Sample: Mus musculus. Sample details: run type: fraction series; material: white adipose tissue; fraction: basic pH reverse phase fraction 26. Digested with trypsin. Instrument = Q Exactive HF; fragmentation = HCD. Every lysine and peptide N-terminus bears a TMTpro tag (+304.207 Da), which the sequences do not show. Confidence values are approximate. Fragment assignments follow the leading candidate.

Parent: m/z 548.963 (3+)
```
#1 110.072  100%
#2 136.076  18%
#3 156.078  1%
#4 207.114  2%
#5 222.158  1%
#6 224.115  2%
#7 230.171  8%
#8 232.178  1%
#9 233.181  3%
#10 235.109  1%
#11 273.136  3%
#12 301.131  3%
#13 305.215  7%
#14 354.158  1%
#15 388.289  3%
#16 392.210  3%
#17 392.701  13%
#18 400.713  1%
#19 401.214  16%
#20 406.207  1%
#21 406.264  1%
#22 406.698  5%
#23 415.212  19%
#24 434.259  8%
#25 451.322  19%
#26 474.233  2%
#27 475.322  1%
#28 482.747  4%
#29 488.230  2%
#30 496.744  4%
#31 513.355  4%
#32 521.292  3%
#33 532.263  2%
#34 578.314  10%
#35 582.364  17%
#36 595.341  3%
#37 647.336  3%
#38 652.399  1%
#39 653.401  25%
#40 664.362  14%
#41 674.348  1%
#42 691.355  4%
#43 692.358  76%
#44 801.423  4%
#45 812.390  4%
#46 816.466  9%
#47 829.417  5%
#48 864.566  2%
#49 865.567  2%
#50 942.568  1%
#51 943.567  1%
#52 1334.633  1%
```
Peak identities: 451.322 [y1 +K]; 582.364 [y2 +M]; 653.401 [y3 +A]; 816.466 [y4 +Y]; 434.259 [b1 +E]; 521.292 [b2 +S]; 578.314 [b3 +G]; 692.358 [b4 +N]; 829.417 [b5 +H]; 415.212 [b5 2+]; 496.744 [b6 2+ +Y]; 532.263 [b7 2+ +A]; 674.348 [b4-H2O]; 812.390 [b5-NH3]; 406.207 [b5-H2O 2+]; 406.698 [b5-NH3 2+]; 488.230 [b6-NH3 2+]; 406.264 [a1]; 664.362 [a4]; 801.423 [a5]; 207.114 [internal YA-CO]; 235.109 [internal YA]; 273.136 [internal HY-CO]; 301.131 [internal HY]; 110.072 [imm(H)]; 136.076 [imm(Y)]; 305.215 [cleaved tag]
Interpretation: ESGNHYAMK [99%]
Modified residues: only the fixed ones; Calculated monoisotopic mass: 1643.8587 Da; Explained intensity: 81%; Backbone bonds with an ion: 8 of 8; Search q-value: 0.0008; Precursor neutral mass: 1643.867 Da